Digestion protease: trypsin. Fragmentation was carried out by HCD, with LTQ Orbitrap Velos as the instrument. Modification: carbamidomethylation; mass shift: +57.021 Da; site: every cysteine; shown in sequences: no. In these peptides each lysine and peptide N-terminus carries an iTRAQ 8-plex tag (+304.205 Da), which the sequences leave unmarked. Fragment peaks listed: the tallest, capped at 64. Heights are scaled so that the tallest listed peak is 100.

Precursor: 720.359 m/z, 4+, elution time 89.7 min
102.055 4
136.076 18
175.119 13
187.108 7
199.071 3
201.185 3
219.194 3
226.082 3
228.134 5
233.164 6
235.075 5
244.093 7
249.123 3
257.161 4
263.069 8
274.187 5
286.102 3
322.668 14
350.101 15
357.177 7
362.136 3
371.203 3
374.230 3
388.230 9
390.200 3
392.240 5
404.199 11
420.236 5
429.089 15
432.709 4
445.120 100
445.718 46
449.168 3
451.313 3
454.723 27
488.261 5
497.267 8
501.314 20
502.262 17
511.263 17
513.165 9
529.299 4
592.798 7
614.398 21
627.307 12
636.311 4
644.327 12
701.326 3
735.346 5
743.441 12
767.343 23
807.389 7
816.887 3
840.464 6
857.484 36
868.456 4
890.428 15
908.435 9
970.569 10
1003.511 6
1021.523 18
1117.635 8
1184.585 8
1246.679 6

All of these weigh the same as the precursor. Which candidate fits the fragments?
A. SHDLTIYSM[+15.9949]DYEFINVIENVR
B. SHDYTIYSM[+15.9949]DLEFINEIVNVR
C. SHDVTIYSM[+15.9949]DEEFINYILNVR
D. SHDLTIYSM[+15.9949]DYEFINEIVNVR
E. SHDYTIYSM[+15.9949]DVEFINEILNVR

E: SHDYTIYSM[+15.9949]DVEFINEILNVR. Matched b and y ion counts: 7 for A, 17 for B, 10 for C, 7 for D and 25 for E.

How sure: 0.99
Identified fragments:
m/z 102.055: immonium E
m/z 136.076: immonium Y
m/z 175.119: y1
m/z 226.082: NE-H2O internal
m/z 228.134: IN internal
m/z 235.075: SM[+15.9949] internal
m/z 244.093: NE internal
m/z 257.161: y2-NH3
m/z 263.069: M[+15.9949]D internal
m/z 274.187: y2
m/z 322.668: b3^2+
m/z 350.101: SM[+15.9949]D internal
m/z 357.177: INE internal
m/z 362.136: M[+15.9949]DV internal
m/z 371.203: y3-NH3
m/z 388.230: y3
m/z 390.200: EFI internal
m/z 392.240: b1
m/z 404.199: b4^2+
m/z 420.236: y7-H2O^2+
m/z 445.718: b5-H2O^2+
m/z 449.168: SM[+15.9949]DV internal
m/z 454.723: b5^2+
m/z 501.314: y4
m/z 502.262: b6-H2O^2+
m/z 511.263: b6^2+
m/z 513.165: YSM[+15.9949]D internal
m/z 529.299: b2
m/z 592.798: b7^2+
m/z 614.398: y5
m/z 627.307: b8-H2O^2+
m/z 636.311: b8^2+
m/z 644.327: b3
m/z 743.441: y6
m/z 767.343: b10^2+
m/z 807.389: b4
m/z 816.887: b11^2+
m/z 840.464: y7-NH3
m/z 857.484: y7
m/z 890.428: b5-H2O
m/z 908.435: b5
m/z 970.569: y8
m/z 1003.511: b6-H2O
m/z 1021.523: b6
m/z 1117.635: y9
m/z 1184.585: b7
m/z 1246.679: y10